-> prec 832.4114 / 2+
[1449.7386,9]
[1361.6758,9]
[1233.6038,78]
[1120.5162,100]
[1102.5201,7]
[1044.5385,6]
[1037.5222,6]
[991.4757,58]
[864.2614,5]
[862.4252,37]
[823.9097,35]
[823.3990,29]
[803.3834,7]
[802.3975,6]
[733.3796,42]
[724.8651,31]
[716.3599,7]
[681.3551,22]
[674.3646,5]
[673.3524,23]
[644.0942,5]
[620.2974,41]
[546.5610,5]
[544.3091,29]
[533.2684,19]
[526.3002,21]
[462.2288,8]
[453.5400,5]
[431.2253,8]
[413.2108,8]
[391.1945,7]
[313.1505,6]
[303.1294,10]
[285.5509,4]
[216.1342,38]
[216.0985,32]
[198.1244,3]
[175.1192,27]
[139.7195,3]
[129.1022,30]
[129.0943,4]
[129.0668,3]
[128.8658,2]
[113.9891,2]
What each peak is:
175.1192: y1
391.1945: y3
462.2288: y4
533.2684: y5
620.2974: y6
733.3796: y7
862.4252: y8
991.4757: y9
1120.5162: y10
1233.6038: y11
1361.6758: y12
681.3551: y12++
724.8651: y13++
216.0985: b2
303.1294: b3
431.2253: b4
544.3091: b5
673.3524: b6
802.3975: b7
1044.5385: b9
716.3599: y7-NH3
1102.5201: y10-H2O
413.2108: b4-H2O
526.3002: b5-H2O
823.3990: p-H2O++
823.9097: p-NH3++
198.1244: SK-H2O internal
216.1342: SK internal
Proposed peptide: TNSKLQ(+0.98)EELSAATDR
Certainty: confident
Close rivals: -
PTMs: deamidation on Q6
Theoretical neutral mass: 1662.8061 Da
Intensity explained: 88%
Cleavages seen: 12 of 14
Protein: RUN and FYVE domain-containing protein 1 (RUFY1, Q96T51)
Residues: 335-349
Protein's organism: Homo sapiens
Neutral mass: 1662.808 Da
Stretches of unproven order: T1-N2, T13-D14

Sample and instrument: Species: Homo sapiens. Proteins were proteolysed with trypsin. Fragmentation was done with HCD.